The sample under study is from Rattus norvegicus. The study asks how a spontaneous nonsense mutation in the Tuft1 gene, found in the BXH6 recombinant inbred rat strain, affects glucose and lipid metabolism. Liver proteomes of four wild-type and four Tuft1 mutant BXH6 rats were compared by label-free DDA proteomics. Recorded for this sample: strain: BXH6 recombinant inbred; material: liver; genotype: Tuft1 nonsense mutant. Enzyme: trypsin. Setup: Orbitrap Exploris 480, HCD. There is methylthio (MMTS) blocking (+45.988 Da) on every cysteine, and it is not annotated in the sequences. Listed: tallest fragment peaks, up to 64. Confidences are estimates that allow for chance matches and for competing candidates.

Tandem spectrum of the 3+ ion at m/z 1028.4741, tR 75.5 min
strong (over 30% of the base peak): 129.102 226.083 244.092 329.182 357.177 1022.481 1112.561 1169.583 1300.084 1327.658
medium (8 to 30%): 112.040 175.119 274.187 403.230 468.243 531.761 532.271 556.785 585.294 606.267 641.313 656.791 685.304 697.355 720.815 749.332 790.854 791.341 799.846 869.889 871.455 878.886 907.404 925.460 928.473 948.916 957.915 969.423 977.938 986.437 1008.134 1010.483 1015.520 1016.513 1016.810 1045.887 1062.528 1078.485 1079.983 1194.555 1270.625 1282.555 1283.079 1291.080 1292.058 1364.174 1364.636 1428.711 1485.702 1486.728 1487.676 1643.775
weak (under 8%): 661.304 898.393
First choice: (ac)-SNLKPDVEHCTGAGTGTGTGPSGPLEEEVR (very high)
Modified residues: acetylation on the N-terminus
Formula: C126H203N37O49S2
Theoretical neutral mass: 3082.3972 Da
Error: +1.1 ppm
Intensity explained: 79%
Assignments: y1 175.119; b2-H2O 226.083; b2 244.092; y2 274.187; a3 329.182; b3 357.177; y3 403.230; b4-NH3 468.243; b9++ 531.761; y4 532.271; y10++ 556.785; y11++ 585.294; b10++ 606.267; b11++ 656.791; y5 661.304; b12++ 685.304; b6 697.355; b13++ 720.815; b14++ 749.332; b15-H2O++ 790.854; b15-NH3++ 791.341; b15++ 799.846; b17-H2O++ 869.889; y7 871.455; b17++ 878.886; b18-H2O++ 898.393; b18++ 907.404; b8 925.460; y8 928.473; b19-H2O++ 948.916; b19++ 957.915; b20++ 986.437; y9 1015.520; parent-H2O+++ 1022.481; b9 1062.528; b22++ 1078.485; y22++ 1079.983; y10 1112.561; y11 1169.583; y12 1270.625; y26-H2O++ 1291.080; y26++ 1300.084; y13 1327.658; y14 1428.711; y15 1485.702; y17 1643.775